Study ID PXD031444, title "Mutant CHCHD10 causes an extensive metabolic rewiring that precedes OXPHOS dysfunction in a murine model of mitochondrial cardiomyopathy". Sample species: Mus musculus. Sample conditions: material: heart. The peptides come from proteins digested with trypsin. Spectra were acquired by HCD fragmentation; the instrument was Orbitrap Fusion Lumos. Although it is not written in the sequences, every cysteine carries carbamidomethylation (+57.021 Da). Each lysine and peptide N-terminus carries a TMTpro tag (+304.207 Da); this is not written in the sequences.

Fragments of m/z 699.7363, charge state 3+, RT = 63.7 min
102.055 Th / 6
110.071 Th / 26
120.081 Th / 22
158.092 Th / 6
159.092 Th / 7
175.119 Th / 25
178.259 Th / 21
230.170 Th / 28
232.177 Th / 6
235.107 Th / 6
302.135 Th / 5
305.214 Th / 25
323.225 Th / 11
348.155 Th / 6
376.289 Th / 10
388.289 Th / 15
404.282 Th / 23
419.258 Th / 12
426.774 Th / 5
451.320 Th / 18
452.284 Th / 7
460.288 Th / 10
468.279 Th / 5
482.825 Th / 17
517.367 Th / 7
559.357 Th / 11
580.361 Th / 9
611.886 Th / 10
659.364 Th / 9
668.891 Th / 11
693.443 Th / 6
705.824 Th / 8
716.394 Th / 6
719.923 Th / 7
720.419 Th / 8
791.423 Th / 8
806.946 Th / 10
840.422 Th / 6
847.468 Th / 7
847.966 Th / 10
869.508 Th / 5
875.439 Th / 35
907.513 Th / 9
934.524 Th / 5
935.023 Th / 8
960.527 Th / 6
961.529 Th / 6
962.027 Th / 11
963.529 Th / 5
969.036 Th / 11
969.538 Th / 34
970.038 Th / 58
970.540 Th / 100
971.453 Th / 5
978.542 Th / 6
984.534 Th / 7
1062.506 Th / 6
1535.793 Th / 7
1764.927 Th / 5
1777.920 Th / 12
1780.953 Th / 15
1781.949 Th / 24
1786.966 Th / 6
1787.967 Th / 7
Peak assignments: y7+ 875.439 | y1+ 175.119 | tag ion 305.214 | b1+ 404.282 | b6++ 611.886 | y12++ isotope 847.966 | a1+ 376.289 | y5+ 659.364 | b8++ isotope 720.419 | b2+ 517.367 | b8++ 719.923 | immonium W 159.092 | y12++ 847.468 | y1-NH3+ 158.092 | immonium E 102.055
Candidates, best first:
- VLSKAN[Deamidated]SEVAQWR (possible)
Measured neutral mass: 2096.187 Da